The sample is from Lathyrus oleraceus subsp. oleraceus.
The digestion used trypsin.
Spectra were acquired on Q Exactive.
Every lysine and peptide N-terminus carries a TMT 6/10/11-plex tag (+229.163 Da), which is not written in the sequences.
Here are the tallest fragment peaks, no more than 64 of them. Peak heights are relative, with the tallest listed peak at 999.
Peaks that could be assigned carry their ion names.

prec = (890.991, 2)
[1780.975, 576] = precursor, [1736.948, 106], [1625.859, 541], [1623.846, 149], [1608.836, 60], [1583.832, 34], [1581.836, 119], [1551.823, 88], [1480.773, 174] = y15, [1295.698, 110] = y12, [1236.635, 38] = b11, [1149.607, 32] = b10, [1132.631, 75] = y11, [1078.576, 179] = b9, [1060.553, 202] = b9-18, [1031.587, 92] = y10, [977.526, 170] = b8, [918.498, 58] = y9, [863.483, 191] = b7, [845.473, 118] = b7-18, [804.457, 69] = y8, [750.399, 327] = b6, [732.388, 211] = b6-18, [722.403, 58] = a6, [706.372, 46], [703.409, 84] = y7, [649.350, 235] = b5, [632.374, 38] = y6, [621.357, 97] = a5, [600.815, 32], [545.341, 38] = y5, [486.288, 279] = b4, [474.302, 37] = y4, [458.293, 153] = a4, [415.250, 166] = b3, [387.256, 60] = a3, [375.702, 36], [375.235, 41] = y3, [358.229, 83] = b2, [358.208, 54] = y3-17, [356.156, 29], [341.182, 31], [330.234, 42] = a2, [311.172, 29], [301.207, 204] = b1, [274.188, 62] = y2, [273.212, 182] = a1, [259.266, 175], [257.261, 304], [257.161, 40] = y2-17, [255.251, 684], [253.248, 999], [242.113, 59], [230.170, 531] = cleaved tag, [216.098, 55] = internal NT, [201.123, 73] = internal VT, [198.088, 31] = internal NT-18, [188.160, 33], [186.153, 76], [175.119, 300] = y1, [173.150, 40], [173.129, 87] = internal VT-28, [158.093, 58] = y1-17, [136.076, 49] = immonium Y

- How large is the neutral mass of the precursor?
  First m/z − 1.00728, then × 2: 1779.967 Da.

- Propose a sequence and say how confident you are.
  AGGAYTLNTASAVTVR (confidence 99%)